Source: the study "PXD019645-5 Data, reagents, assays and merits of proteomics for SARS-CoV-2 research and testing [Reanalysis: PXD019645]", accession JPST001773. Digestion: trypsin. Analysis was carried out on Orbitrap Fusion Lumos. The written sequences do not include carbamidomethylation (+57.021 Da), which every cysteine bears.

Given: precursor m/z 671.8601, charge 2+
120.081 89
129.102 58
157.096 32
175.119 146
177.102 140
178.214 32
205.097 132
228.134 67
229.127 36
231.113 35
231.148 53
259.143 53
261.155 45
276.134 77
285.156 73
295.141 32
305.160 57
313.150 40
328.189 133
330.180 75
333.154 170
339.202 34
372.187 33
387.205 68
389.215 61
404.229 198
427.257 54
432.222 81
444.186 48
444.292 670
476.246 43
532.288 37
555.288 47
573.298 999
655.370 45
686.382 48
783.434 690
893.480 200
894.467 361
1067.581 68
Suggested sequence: GFAGVQPIPSQGGK
Chance of being right: 0.99
Calculated mass: 1341.7041 Da; Mass error: +1.2 ppm; Backbone bonds with an ion: 10 of 13; Order not fixed by the main ion series: G1-F2, G12-K14
Annotated peaks: 120.081: F immonium | 129.102: y1-H2O | 157.096: internal GV | 177.102: a2 | 205.097: b2 | 228.134: internal VQ | 261.155: y3 | 276.134: b3 | 285.156: internal GVQ | 295.141: internal PSQ-H2O | 305.160: a4 | 313.150: internal PSQ | 333.154: b4 | 339.202: internal QPI | 372.187: y4-NH3 | 389.215: y4 | 404.229: a5 | 432.222: b5 | 476.246: y5 | 555.288: y6-H2O | 573.298: y6 | 686.382: y7 | 783.434: y8 | 893.480: y9-H2O | 894.467: y9-NH3 | 1067.581: y11